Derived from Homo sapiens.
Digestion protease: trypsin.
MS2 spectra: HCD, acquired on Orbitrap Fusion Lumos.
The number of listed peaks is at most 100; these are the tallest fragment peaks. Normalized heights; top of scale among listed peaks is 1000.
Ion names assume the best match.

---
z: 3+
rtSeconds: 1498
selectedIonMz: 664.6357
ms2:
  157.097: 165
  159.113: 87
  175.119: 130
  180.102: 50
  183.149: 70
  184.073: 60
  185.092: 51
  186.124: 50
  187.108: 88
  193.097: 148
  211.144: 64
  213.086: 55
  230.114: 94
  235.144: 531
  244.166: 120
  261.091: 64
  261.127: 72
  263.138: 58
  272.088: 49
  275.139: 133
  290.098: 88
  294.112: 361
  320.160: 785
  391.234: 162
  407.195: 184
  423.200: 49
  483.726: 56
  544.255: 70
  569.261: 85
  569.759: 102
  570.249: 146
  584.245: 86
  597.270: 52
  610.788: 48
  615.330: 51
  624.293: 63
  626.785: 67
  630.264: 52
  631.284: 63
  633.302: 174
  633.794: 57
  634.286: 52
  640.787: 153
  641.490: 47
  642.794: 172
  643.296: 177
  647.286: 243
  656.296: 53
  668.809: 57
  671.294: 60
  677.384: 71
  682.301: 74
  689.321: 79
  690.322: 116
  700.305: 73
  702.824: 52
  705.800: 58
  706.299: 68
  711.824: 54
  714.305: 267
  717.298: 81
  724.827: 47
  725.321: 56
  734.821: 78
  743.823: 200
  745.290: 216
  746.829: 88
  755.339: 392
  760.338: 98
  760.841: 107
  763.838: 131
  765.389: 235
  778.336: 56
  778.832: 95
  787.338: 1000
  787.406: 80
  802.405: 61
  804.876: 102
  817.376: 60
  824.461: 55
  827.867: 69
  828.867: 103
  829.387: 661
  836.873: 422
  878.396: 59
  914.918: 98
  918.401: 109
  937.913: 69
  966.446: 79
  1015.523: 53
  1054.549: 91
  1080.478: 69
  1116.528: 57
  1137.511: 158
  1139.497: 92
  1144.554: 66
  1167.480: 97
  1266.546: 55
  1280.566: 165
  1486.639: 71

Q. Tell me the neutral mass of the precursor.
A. 1990.885 Da [(m/z − 1.00728) × 3].

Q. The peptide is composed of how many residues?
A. 18 residues long.

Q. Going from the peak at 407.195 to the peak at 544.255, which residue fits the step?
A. Spacing 137.060 -> histidine (H), residue mass 137.059.

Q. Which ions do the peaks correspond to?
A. 294.112 y2 | 407.195 y3 | 544.255 y4 | 631.284 y5 | 829.387 y7 | 966.446 y8 | 483.726 y8++ | 1137.511 y10 | 569.261 y10++ | 642.794 y11++ | 700.305 y12++ | 1486.639 y13 | 743.823 y13++ | 787.338 y14++ | 836.873 y15++ | 918.401 y16++ | 157.097 b2 | 320.160 b3 | 724.827 b14++ | 230.114 y2-CH4SO | 765.389 y7-CH4SO | 633.794 y11-H2O++ | 634.286 y11-NH3++ | 711.824 y13-CH4SO++ | 734.821 y13-H2O++ | 755.339 y14-CH4SO++ | 778.336 y14-H2O++ | 778.832 y14-NH3++ | 804.876 y15-CH4SO++ | 827.867 y15-H2O++ | 937.913 y17-H2O++ | 159.113 internal VS-CO | 187.108 internal VS | 235.144 internal YV-CO | 261.127 internal LM(+15.99) | 263.138 internal YV | 272.088 internal SSD-H2O | 290.098 internal SSD | 423.200 internal HPTS | 569.759 y10++ iso1 | 643.296 y11++ iso1

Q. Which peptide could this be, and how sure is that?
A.
#1 VGYVSSDFGNHPTSHLM(+15.99)Q | 99%

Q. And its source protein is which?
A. UDP-N-acetylglucosamine--peptide N-acetylglucosaminyltransferase 110 kDa subunit (OGT, O15294), residues 558 to 575.